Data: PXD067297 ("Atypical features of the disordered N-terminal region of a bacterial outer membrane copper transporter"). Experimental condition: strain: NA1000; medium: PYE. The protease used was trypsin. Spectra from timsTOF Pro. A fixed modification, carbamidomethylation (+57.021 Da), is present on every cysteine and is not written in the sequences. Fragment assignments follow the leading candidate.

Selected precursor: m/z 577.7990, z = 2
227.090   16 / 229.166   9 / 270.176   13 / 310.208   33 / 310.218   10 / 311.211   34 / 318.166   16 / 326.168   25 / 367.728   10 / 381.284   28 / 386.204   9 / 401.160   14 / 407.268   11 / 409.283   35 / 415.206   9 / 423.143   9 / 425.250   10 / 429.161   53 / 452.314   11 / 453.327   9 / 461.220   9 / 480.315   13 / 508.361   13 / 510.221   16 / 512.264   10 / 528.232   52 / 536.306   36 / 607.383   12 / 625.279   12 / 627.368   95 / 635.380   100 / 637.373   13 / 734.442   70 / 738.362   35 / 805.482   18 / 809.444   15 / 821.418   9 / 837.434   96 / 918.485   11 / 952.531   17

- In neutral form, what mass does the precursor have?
  1153.583 Da, which is the difference m/z − 1.00728 multiplied by 2.

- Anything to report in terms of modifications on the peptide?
  The answer is no.

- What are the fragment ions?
  y3 (318.166), int PEV (326.168), b4 (429.161), int PLVVA (480.315), b5-18 (510.221), b5 (528.232), int PEVPL (536.306), b6 (625.279), y6 (627.368), b7 (738.362), b8 (837.434), b9-18 (918.485), y9 (952.531)

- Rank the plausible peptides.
  SDPEVPLVVAE
Confidence: 0.99

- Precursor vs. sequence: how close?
  Computed m/z 577.8006, giving -2.8 ppm error.

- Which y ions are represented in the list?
  y3, y6 and y9.

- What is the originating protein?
  Aspartate-semialdehyde dehydrogenase (asd, A0A0H3CDS9), residues 108 to 118.

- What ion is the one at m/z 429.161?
  The ion at m/z 429.161 is b4, corresponding to the first 4 residues (SDPE), charge 1+.